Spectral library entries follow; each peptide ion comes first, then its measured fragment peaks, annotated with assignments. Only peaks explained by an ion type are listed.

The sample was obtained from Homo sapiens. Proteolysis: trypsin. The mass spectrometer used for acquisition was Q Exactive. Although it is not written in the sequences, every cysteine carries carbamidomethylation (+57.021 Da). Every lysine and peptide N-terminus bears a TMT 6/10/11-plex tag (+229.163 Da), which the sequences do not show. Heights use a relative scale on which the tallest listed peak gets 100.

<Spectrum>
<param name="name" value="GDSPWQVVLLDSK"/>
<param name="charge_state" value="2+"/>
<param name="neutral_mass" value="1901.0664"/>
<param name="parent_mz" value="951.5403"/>
<mzs>230.170 284.139 376.276 402.219 412.198 461.256 463.308 489.250 499.232 511.266 578.335 610.339 691.420 744.388 772.384 804.503 872.447 900.444 903.573 999.512 1002.643 1098.578 1130.701 1211.657</mzs>
<intensities>100 10 34 90 17 20 96 46 9 11 35 8 26 25 33 28 30 83 29 52 15 34 8 14</intensities>
<label>"whole tag" "int. PW" "y1" "b2" "int. PWQ" "a3" "y2" "b3" "int. SPWQ" "int. PWQV" "y3" "int. PWQVV" "y4" "a5" "b5" "y5" "a6" "b6" "y6" "b7" "y7" "b8" "y8" "b9"</label>
</Spectrum>
Match probability: 0.99

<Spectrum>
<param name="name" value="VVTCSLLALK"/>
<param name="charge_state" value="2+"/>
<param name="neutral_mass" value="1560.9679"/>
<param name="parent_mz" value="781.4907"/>
<mzs>230.170 301.244 329.239 376.276 428.307 489.361 529.354 560.398 661.389 673.483 689.385 748.420 758.410 776.421 786.572 861.510 873.602 889.505 1002.591 1073.631 1134.681 1233.749</mzs>
<intensities>100 24 38 32 19 20 5 17 5 8 8 5 5 22 5 10 5 24 18 12 9 8</intensities>
<label>"whole tag" "a1" "b1" "y1" "b2" "y2" "b3" "y3" "a4" "y4" "b4" "a5" "b5-H2O" "b5" "y5" "a6" "y6" "b6" "b7" "b8" "y8" "y9"</label>
</Spectrum>
Match probability: 0.99

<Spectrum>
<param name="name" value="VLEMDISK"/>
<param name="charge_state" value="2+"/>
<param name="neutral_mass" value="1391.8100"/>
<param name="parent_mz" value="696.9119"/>
<mzs>230.170 243.134 301.244 329.239 376.276 442.324 463.309 571.367 576.394 691.421 702.410 817.437 822.464 930.518 951.503 1017.552 1064.590</mzs>
<intensities>100 7 21 35 24 16 23 26 25 12 9 43 14 7 8 6 16</intensities>
<label>"whole tag" "int. LE" "a1" "b1" "y1" "b2" "y2" "b3" "y3" "y4" "b4" "b5" "y5" "b6" "y6" "b7" "y7"</label>
</Spectrum>
Match probability: 0.99

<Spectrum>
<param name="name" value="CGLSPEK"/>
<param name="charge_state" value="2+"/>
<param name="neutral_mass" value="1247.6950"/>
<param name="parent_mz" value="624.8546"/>
<mzs>230.170 362.206 376.276 419.227 447.222 505.318 532.312 560.306 602.371 619.343 629.327 647.338 689.403 802.486 845.438 859.508 873.432</mzs>
<intensities>100 29 44 7 41 8 39 48 68 17 7 45 34 5 7 15 9</intensities>
<label>"whole tag" "a1" "y1" "a2" "b2" "y2" "a3" "b3" "y3" "a4" "b4-H2O" "b4" "y4" "y5" "a6" "y6" "b6"</label>
</Spectrum>
Match probability: 0.99

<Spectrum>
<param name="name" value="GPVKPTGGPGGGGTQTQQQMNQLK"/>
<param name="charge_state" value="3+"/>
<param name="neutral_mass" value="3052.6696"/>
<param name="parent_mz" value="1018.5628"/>
<mzs>101.071 212.103 230.170 257.125 259.197 287.192 374.151 376.276 459.221 483.315 489.362 548.350 554.387 600.393 617.420 653.902 714.443 731.462 789.963 812.578 840.574 853.986 862.505 973.538 990.562 1152.714 1477.849</mzs>
<intensities>6 5 100 5 6 15 4 37 7 15 18 6 5 6 7 6 5 12 6 17 32 6 11 4 5 13 4</intensities>
<label>"Imm-Q" "int. GGP" "whole tag" "int. QQ" "a1" "b1" "int. QMN" "y1" "int. TQTQ" "b3" "y2" "b7^2" "int. PVK" "y3-NH3" "y3" "b10^2" "y4-NH3" "y4" "b14^2" "a4" "b4" "b15^2" "y5" "y6-NH3" "y6" "b8" "b13"</label>
</Spectrum>
Match probability: 0.99

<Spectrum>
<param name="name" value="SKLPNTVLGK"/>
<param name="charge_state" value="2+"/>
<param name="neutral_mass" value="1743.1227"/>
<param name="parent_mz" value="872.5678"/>
<mzs>212.103 230.170 289.209 295.140 313.151 317.203 376.276 433.298 546.383 645.456 646.468 656.449 674.462 759.552 787.545 957.597 998.643 1071.702 1099.690</mzs>
<intensities>4 100 4 4 7 6 16 15 11 6 21 6 32 20 15 11 8 5 4</intensities>
<label>"int. PN" "whole tag" "a1" "int. PNT-H2O" "int. PNT" "b1" "y1" "y2" "y3" "y4" "a2" "b2-H2O" "b2" "a3" "b3" "y7" "b5" "a6" "b6"</label>
</Spectrum>
Match probability: 0.99